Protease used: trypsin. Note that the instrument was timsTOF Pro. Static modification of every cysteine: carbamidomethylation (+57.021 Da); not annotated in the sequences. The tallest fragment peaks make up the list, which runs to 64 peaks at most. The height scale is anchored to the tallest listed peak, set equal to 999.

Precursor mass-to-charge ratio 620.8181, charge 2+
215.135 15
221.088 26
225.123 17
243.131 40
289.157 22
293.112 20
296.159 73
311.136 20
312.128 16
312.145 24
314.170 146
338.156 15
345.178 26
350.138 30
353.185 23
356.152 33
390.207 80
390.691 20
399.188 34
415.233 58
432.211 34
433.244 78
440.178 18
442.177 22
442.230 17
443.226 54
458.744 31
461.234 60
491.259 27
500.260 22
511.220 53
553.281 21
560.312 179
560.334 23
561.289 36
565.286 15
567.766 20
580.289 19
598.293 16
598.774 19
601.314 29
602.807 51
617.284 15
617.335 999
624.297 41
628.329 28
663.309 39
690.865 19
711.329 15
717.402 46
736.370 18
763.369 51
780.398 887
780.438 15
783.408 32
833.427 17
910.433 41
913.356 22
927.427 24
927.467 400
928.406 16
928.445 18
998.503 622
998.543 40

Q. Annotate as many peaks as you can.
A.
- 289.157: y2
- 390.207: y3
- 560.312: y5
- 617.335: y6
- 780.398: y7
- 927.467: y8
- 998.503: y9
- 243.131: b2
- 314.170: b3
- 461.234: b4
- 624.297: b5
- 763.369: y7-NH3
- 910.433: y8-NH3
- 225.123: b2-H2O
- 296.159: b3-H2O
- 443.226: b4-H2O
- 663.309: b6-H2O
- 833.427: b8-H2O
- 215.135: a2
- 433.244: a4
- 311.136: FY internal

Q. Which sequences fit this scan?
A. EIAFYGGLTNR (0.99)

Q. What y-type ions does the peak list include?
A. y2, y3, y5, y6, y7, y8 and y9.